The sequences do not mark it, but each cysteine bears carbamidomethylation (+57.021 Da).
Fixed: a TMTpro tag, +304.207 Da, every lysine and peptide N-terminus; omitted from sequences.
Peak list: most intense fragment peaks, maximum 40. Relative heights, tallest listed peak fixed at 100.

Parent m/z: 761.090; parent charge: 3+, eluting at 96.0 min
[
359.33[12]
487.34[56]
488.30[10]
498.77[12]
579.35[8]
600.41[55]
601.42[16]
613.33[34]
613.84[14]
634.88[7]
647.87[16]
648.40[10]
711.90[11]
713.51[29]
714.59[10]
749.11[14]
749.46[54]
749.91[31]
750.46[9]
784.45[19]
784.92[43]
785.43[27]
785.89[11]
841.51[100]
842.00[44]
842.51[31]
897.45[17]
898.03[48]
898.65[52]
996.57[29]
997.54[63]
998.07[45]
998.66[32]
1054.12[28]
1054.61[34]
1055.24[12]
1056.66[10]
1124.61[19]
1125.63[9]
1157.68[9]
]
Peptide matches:
- LSDYNVQTSQGAILQALR (prob. 99%)
Modified residues: only the fixed ones
Calculated monoisotopic mass: 2280.2398 Da
Explained intensity: 63%
Backbone bonds with an ion: 12 of 17
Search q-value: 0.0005
Explained peaks: y3 +ALR = 359.33; y4 +Q = 487.34; y5 +L = 600.41; y6 +I = 713.51; y7 +A = 784.45; y8 +G = 841.51; y10 +SQ = 1056.66; y11 +T = 1157.68; y11++ = 579.35; b5 = 897.45; b6 +V = 996.57; b6++ = 498.77; b7 +Q = 1124.61; b11++ = 749.46; b12++ +A = 784.92; b14++ +IL = 898.03; b16++ +QA = 997.54; b17++ +L = 1054.12; b9-H2O++ = 647.87; b10-H2O++ = 711.90; y4 isotope = 488.30; y5 isotope = 601.42; y6 isotope = 714.59; b7 isotope = 1125.63

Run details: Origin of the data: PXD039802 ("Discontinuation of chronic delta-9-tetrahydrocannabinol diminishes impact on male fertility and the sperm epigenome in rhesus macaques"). The material is from Macaca mulatta. Sample details: run type: fraction series; material: seminal fluid; mixed conditions: pre-THC, moderate THC, heavy THC and post-discontinuation samples plus pooled reference. Proteins were digested with trypsin. Instrument used: Orbitrap Fusion. Fragment masses are of low resolution, good to about 0.5 m/z.